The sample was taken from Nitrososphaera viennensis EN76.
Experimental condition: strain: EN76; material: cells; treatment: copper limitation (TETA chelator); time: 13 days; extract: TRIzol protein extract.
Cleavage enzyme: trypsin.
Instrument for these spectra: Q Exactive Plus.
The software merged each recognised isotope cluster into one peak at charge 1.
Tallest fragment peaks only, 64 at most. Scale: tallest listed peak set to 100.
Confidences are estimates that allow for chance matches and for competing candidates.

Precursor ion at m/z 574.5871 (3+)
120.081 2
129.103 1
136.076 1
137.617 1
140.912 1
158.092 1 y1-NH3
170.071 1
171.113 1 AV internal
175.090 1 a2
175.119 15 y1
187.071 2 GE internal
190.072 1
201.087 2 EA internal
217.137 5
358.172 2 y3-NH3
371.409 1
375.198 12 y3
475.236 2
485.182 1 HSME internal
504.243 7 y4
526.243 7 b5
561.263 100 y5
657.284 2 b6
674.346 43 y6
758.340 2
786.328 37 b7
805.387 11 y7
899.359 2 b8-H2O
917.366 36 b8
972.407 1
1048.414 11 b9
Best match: MAVHSMEMMIGEAER (very strong)
Mods: none
Precursor mass error: -0.6 ppm
Backbone bonds with an ion: 9 of 14
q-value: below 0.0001
Protein match: Putative Mg-chelatase subunit (NVIE_008220, A0A060HIB4)
Position in protein: 368-382
Taxon: Nitrososphaera viennensis
Observed mass: 1720.739 Da